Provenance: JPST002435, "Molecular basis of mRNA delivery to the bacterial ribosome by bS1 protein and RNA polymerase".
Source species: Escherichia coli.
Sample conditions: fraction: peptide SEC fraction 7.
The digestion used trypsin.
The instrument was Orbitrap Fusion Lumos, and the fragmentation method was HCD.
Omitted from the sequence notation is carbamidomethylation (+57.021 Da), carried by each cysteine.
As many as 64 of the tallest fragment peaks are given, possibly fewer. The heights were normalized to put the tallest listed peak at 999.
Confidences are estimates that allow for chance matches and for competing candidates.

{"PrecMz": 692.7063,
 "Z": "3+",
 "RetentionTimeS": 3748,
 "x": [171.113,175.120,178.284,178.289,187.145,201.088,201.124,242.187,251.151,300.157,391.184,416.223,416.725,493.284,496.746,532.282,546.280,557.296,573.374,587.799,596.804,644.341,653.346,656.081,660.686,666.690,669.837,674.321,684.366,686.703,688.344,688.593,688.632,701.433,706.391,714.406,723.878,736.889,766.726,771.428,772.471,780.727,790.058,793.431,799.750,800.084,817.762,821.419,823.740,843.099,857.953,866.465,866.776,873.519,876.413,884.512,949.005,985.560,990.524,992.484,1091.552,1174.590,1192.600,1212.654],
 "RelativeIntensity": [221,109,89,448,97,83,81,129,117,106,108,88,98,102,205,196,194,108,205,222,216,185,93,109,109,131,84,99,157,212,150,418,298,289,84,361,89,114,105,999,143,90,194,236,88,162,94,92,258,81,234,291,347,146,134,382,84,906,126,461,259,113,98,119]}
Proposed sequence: LHIGDGLDNGVTIGPLIDEK
Est. probability: 0.90
Elemental formula: C91H150N24O31; Calculated monoisotopic mass: 2075.0899 Da; Error: +3.5 ppm; Matched intensity: 46%; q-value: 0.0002; Source protein: Succinate-semialdehyde dehydrogenase [NADP(+)] GabD (gabD, P25526); Location: 316-335; Organism: Escherichia coli; Observed mass: 2075.097 Da
What each peak is: 171.113 internal IG, 201.124 internal VT, 251.151 b2+, 391.184 y3+, 493.284 y9++, 496.746 b10++, 546.280 b11++, 587.799 b12-H2O++, 596.804 b12++, 644.341 b13-H2O++, 653.346 b13++, 686.703 parent-H2O+++, 706.391 b7+, 714.406 y6+, 771.428 y7+, 821.419 b8+, 884.512 y8+, 985.560 y9+, 992.484 b10+, 1091.552 b11+, 1174.590 b12-H2O+, 1192.600 b12+